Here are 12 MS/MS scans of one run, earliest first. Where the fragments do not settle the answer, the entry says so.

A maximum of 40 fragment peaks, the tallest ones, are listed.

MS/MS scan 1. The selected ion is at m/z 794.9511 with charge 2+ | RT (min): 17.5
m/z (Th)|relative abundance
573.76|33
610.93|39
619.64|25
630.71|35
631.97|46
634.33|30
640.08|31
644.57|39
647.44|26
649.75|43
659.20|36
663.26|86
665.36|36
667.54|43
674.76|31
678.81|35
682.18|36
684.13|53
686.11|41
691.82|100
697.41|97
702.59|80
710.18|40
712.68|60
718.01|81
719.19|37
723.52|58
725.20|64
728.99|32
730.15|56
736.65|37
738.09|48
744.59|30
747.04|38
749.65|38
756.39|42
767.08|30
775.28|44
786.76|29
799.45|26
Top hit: unassigned

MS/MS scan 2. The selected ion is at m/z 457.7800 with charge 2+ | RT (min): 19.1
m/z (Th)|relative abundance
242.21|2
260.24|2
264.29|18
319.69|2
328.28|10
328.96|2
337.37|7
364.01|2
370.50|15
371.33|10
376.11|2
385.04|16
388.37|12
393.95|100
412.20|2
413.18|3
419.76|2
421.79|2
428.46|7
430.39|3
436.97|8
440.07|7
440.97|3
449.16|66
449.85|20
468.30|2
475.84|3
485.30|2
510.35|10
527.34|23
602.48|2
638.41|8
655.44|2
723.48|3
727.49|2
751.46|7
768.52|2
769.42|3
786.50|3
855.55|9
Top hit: RRVDQLK
Probability correct: 70%
Peak assignments: 260.24: y2; 264.29: b4^2; 328.28: b5^2; 385.04: b6^2; 388.37: y3; 449.16: parent-H2O^2; 485.30: y4-H2O; 510.35: b4-NH3; 527.34: b4; 638.41: b5-NH3; 655.44: b5; 751.46: b6-NH3; 768.52: b6

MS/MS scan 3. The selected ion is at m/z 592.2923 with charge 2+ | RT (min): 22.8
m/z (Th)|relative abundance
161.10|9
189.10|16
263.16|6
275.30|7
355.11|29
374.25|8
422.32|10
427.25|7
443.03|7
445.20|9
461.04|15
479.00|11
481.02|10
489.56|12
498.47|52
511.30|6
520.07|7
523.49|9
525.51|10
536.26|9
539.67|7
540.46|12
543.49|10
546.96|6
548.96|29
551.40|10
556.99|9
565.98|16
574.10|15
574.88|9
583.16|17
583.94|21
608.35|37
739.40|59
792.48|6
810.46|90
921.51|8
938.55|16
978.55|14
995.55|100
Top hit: STGQAMGEFKK
Probability correct: 99%
Peak assignments: 161.10: a2; 189.10: b2; 275.30: y2; 374.25: b4; 422.32: y3; 427.25: b5-H2O; 445.20: b5; 498.47: y9^2; 548.96: y10^2; 551.40: y4; 583.16: parent-H2O^2; 608.35: y5; 739.40: y6; 792.48: y7-H2O; 810.46: y7; 921.51: y8-NH3; 938.55: y8; 978.55: y9-NH3; 995.55: y9

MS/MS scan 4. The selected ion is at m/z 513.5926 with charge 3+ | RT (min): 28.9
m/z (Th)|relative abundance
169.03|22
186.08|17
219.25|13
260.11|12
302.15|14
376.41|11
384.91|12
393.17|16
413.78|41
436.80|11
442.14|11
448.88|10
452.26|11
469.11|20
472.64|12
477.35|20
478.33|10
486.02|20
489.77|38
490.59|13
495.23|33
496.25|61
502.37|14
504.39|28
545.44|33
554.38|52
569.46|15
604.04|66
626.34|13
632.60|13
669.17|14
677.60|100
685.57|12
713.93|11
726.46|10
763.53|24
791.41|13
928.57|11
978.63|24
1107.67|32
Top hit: GQFVESQMEKLSR
Probability correct: 95%
Peak assignments: 186.08: b2; 452.26: y11^3; 489.77: y8^2; 545.44: y9-H2O^2; 554.38: y9^2; 604.04: y10^2; 632.60: y5; 677.60: y11^2; 763.53: y6; 978.63: y8; 1107.67: y9

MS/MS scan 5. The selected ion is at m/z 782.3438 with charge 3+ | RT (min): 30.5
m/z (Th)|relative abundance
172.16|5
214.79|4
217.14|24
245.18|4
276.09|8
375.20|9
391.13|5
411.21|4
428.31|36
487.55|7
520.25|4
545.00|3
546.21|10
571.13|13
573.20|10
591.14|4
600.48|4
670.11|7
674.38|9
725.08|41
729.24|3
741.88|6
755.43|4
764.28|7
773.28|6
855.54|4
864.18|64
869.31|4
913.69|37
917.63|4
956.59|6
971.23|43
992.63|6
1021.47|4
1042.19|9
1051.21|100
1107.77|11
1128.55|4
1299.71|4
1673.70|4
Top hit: not identified

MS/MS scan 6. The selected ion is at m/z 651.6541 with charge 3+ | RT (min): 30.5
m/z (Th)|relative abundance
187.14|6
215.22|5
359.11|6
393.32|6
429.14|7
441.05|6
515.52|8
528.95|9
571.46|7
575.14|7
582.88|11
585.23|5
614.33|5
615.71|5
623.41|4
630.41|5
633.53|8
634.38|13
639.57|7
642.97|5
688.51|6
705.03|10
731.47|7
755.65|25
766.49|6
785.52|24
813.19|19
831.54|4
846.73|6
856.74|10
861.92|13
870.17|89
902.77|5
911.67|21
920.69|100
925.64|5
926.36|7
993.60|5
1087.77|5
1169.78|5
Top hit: ITNDTMQRFDTDQLVR
Probability correct: 99%
Peak assignments: 187.14: a2; 215.22: b2; 515.52: y4; 630.41: y5; 639.57: y10^2; 705.03: y11^2; 731.47: y6; 755.65: y12^2; 813.19: y13^2; 831.54: b14-H2O^2; 870.17: y14^2; 911.67: y15-H2O^2; 920.69: y15^2; 993.60: y8

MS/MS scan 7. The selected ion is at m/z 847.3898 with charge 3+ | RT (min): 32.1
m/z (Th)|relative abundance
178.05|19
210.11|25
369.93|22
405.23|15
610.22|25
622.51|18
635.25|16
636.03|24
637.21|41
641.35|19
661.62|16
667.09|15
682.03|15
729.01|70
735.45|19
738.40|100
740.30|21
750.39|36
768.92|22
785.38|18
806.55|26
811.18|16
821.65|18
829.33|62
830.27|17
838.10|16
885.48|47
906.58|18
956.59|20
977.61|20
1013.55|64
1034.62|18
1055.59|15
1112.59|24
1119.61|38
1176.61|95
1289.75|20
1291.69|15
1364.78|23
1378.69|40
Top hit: MRDAYLVGAGQSDYGAFPSESYR
Probability correct: 99%
Peak assignments: 369.93: y6^2; 637.21: b5; 641.35: y5; 738.40: y6; 750.39: b6; 885.48: y7; 906.58: b8; 956.59: y8; 977.61: b9; 1013.55: y9; 1034.62: b10; 1176.61: y10; 1291.69: y11; 1364.78: b13; 1378.69: y12

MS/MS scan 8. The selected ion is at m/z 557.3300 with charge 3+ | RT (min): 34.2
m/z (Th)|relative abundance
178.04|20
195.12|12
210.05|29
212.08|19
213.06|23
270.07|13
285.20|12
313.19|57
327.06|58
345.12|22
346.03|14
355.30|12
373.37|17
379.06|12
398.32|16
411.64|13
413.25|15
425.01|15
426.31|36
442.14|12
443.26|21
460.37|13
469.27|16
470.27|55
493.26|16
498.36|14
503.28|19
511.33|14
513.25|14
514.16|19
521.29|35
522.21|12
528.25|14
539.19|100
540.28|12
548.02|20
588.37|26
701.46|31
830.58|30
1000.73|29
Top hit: none found

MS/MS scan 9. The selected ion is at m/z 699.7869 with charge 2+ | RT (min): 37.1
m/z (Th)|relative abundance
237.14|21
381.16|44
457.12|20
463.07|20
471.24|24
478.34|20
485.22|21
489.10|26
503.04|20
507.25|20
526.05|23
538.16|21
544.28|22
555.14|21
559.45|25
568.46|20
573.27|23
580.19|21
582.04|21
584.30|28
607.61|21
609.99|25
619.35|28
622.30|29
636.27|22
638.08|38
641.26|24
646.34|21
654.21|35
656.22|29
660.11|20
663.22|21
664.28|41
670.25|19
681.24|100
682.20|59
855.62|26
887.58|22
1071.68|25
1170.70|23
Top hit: no reliable match

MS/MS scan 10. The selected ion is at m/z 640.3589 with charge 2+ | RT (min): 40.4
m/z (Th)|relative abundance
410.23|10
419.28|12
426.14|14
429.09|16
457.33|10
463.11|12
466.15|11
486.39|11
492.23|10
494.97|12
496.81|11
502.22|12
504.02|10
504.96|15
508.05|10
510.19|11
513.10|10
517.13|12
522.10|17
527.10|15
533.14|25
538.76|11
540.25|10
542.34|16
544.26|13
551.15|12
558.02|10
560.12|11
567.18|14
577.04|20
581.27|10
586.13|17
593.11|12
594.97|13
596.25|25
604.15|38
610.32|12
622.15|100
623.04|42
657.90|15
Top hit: no confident match

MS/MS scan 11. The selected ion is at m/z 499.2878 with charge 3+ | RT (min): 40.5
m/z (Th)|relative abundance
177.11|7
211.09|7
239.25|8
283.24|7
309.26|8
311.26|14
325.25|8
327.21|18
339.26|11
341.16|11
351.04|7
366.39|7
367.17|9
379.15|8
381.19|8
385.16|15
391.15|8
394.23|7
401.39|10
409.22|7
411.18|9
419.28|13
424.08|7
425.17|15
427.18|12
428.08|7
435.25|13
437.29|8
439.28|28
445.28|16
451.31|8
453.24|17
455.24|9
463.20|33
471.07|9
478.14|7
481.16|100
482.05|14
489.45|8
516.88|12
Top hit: unidentified

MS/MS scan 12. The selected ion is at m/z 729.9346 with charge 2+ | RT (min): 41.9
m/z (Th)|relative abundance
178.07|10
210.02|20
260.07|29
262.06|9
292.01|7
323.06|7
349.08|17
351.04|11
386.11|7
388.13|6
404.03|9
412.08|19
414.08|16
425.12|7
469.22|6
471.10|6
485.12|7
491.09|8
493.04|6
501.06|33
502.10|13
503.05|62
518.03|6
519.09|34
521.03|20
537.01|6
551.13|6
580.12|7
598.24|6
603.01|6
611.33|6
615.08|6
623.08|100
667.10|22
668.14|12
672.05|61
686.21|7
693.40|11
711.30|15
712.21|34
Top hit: no reliable match

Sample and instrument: Experimental condition: run type: fraction series; organism: Candidatus Nanohaloarchaeum antarcticus with Halorubrum lacusprofundi (enrichment co-culture); material: cells (whole cell protein extract); extract: SDS-PAGE gel slice, in-gel trypsin digest; fraction: gel slice above 315 kDa. Peptides were produced with trypsin as the protease. Instrument of acquisition: Orbitrap Fusion Lumos. The fragment scans are low resolution (about ±0.5 m/z).